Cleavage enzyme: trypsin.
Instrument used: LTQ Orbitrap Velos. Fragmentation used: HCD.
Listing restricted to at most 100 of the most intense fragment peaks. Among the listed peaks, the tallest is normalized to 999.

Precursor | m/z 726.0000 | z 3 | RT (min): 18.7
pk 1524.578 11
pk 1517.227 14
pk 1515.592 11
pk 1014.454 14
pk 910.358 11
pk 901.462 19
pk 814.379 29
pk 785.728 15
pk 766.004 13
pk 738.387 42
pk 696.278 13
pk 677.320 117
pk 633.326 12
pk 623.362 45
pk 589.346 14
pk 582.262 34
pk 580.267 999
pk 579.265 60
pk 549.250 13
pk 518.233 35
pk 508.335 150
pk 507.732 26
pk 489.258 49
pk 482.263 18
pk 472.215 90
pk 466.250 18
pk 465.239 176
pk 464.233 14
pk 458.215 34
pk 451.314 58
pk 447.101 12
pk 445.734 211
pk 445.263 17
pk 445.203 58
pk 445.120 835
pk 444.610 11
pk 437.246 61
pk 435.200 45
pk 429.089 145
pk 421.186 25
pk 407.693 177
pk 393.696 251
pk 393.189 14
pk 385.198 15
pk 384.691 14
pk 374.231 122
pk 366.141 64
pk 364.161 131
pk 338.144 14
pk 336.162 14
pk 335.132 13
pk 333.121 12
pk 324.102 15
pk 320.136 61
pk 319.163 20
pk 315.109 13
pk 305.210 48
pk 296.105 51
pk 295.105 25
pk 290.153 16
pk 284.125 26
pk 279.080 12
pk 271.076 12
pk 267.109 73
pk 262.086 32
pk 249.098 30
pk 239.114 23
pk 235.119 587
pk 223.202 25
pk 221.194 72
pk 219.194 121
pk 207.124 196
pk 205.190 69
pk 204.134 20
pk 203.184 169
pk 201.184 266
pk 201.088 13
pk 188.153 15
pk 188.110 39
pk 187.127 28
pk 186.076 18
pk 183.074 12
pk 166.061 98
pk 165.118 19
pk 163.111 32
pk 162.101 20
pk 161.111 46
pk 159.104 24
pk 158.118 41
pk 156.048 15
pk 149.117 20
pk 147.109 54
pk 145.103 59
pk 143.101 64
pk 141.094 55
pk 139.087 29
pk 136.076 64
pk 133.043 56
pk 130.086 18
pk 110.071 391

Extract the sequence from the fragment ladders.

For precursor m/z 726.0000 and charge 3+: neutral mass 2174.978 Da.

y ladder from the C-terminus, baseline water + proton = 19.018:
y1 451.314: +432.296 = K(+304.21)
y2 508.335: +57.021 = G
y3 623.362: +115.027 = D
y4 738.387: +115.025 = D
y5 901.462: +163.075 = Y
Taking the last y ion from MH+ leaves 1274.52 = unidentified residues

b series, reading in from the N-terminus, initial value a proton (1.007):
b1 465.239: +464.232 = C(+57.02) with the terminal +304.21
b2 580.267: +115.028 = D
b3 677.320: +97.053 = P
b4 814.379: +137.059 = H
b6 1014.454: +200.075 = a gap, perhaps A + E

The complement of y 901.462 lies 261.08 from b 1014.454: a gap, perhaps C(+57.02) + T, or M(+15.99) + N

Combined: (itraq8)-C(cam)DPH<gap 200.075><gap 261.08>YDDGK(itraq8). These steps give only the mass of each gap.

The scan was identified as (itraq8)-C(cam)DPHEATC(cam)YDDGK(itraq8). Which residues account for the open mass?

The gap of 200.075 is EA, calculated 200.080.
The gap of 261.08 is TC(cam), calculated 261.078.
The peptide's calculated mass is 2174.982 Da.

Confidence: near certain
Peak annotations: 580.267 b2; 110.071 imm H; 407.693 b4^2; 465.239 b1; 508.335 y2; 364.161 internal PHE; 677.320 b3; 472.215 b5^2; 136.076 imm Y; 320.136 internal HEA-18; 437.246 a1; 451.314 y1; 133.043 imm C(cam); 305.210 intact tag; 623.362 y3; 435.200 internal PHEA; 738.387 y4; 814.379 b4; 507.732 b6^2; 901.462 y5; 466.250 b1 13C; 338.144 internal HEA; 1014.454 b6; 696.278 internal PHEATC(cam); 549.250 b7-18^2; 315.109 internal ATC(cam)-18; 333.121 internal ATC(cam)